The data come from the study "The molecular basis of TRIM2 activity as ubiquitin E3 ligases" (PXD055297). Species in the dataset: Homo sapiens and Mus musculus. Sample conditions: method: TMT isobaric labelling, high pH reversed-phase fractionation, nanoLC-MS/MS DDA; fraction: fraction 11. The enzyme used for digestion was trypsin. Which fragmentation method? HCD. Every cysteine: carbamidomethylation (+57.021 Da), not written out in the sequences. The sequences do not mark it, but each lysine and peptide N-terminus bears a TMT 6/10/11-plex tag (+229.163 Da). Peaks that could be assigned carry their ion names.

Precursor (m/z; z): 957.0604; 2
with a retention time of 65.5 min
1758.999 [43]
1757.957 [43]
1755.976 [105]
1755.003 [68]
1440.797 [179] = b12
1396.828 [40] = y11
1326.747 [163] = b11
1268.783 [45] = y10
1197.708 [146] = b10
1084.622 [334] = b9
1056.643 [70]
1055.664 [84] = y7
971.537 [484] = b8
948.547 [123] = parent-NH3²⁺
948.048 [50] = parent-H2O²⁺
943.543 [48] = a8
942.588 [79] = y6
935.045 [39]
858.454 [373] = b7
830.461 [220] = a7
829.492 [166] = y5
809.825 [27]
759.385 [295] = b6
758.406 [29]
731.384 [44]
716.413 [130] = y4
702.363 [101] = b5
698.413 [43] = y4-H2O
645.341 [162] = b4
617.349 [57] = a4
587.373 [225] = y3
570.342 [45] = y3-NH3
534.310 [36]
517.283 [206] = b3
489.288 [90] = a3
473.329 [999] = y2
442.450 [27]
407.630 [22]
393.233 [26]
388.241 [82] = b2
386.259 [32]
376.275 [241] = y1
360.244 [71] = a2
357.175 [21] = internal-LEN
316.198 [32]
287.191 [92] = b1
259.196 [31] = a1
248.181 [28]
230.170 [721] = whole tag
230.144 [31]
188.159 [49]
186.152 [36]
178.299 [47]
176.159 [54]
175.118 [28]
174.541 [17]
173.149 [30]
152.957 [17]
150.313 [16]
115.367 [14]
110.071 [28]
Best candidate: GTEQGGVLLLENPK (99%)
Mods: only the fixed ones
Formula: C79[13C]8H147N19[15N]2O26
Precursor error: +1.4 ppm
Intensity explained: 86%
Bond coverage: 13 of 13
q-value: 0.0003
Protein: Isoleucine--tRNA ligase, cytoplasmic (Iars1, Q8BU30)
Position in protein: 1091-1104
Species: Mus musculus
Observed mass: 1912.106 Da
Specificity: one end was not made by the enzyme
Order taken from the database: none